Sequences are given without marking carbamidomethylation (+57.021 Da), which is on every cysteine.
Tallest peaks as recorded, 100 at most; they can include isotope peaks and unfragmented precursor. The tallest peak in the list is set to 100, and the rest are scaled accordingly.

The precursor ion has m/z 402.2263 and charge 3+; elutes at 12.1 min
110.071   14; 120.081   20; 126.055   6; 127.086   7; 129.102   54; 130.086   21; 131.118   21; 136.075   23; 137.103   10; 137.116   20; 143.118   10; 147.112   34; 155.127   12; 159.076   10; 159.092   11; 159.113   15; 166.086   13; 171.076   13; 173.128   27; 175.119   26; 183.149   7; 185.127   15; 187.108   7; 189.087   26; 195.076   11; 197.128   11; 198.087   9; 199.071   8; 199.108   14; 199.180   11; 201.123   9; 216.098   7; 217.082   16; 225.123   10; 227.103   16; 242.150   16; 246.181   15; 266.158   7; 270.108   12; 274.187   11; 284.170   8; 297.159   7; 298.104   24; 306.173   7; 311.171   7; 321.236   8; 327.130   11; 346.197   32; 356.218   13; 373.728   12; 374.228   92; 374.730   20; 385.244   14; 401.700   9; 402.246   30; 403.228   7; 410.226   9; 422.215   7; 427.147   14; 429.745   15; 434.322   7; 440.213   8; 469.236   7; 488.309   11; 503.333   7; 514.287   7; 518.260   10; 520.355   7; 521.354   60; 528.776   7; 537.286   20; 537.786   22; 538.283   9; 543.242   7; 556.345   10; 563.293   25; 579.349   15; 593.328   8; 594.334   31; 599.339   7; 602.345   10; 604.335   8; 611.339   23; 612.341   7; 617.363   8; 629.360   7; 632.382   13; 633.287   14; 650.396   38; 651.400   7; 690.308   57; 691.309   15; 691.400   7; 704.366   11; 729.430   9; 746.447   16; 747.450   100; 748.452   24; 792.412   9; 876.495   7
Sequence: LQSEPESIR(+10.01)K(+8.01)
Est. probability: 99%
Modified residues: a heavy SILAC label on R9 and a heavy SILAC label on K10 | Molecular formula: C38[13C]12H87N9[15N]6O18 | Monoisotopic mass: 1203.6578 Da | Explained intensity: 32% | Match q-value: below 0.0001 | Protein: Clathrin light chain A (CLTA, P09496) | Organism: Homo sapiens | Observed mass: 1203.657 Da | Order not fixed by the main ion series: L1-Q2
Peak identities: y6 at 747.45, y6++ at 374.23, y4 at 521.35, y5 at 650.40, y6 iso1 at 748.45, y9-NH3++ at 537.79, y9-H2O++ at 537.29, y6++ iso1 at 374.73, y1-H2O at 137.12, b2 at 242.15, y7-H2O++ at 429.75, y5-H2O at 632.38, y1 at 155.13, b2-NH3 at 225.12, y9-NH3++ iso1 at 538.28, PESIR(+10.01) internal at 593.33, b4-H2O at 440.21, y2 at 321.24, y3 at 434.32, y5 iso1 at 651.40, b3-H2O at 311.17, y7 at 876.50

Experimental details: The sample derives from Homo sapiens. Conditions of this sample: strain: PC-3; material: cells; extract: streptavidin pull-down of APEX-biotinylated proteins; silac mix: light empty-vector APEX control and heavy APEX-G3BP1. The protease here was trypsin. Instrument = Orbitrap Fusion Lumos; fragmentation = HCD.